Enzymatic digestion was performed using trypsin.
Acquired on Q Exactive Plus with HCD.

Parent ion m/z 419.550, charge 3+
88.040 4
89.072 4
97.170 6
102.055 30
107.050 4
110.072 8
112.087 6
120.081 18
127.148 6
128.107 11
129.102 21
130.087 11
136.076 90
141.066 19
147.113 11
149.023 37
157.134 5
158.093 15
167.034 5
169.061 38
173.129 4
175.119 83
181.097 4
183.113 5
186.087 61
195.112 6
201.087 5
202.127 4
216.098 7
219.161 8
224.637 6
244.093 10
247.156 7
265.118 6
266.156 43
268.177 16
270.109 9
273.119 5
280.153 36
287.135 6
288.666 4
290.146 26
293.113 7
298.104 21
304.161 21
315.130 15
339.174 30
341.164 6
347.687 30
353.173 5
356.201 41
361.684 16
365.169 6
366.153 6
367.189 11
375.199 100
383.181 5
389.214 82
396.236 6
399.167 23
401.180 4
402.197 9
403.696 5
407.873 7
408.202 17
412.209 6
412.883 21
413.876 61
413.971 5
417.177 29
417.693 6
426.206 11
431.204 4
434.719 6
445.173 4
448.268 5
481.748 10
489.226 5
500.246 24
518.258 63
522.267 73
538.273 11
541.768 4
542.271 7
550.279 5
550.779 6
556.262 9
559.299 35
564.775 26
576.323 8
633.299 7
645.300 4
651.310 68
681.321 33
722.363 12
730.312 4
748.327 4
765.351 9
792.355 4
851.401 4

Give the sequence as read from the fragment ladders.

The precursor m/z of 419.550 at charge 3+ translates to a neutral mass of 1255.628 Da.

y ladder (C-terminus first), start = water + proton (19.018):
y1 175.119: +156.101 = R
y2 290.146: +115.027 = D
y3 389.214: +99.068 = V
y4 518.258: +129.044 = E
y5 681.321: +163.063 = Y
Interval from the last y ion to the full peptide (MH+): 575.31 = a gap (residues unknown)

Start at 1.007 (a proton) and follow the b series from the N-terminus:
b? 448.268: +447.261 = a gap (residues unknown)
b? 576.323: +128.055 = Q

Sequence with mass gaps: [447.261]QYEVDR.

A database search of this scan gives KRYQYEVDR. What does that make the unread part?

KRY weighs 447.259, for the gap of 447.261.
Peptide mass: 1255.631 Da (calculated).

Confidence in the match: confident, 99%
Fragment assignments: imm D (88.040); imm E (102.055); imm R-NH3 (112.087); imm Y (136.076); y1-NH3 (158.093); y1 (175.119); y3(2+) (195.112); b3(2+) (224.637); b2-NH3 (268.177); y2-NH3 (273.119); b4-NH3(2+) (280.153); b4(2+) (288.666); y2 (290.146); y5(2+) (341.164); b5-NH3(2+) (361.684); y3 (389.214); parent-NH3(3+) (413.876); b6-NH3(2+) (426.206); b6(2+) (434.719); b3 (448.268); y4-H2O (500.246); y4 (518.258); b8(2+) (541.768); y8-NH3(2+) (556.262); b4-NH3 (559.299); y8(2+) (564.775); b4 (576.323); y5 (681.321); b5-NH3 (722.363); y6-NH3 (792.355); b6-NH3 (851.401)
Probable second peptide in the scan: ANEFAER (2+), giving b2 (186.087); y2 (304.161); b3 (315.130); y3 (375.199); y4 (522.267); y5 (651.310); y6 (765.351)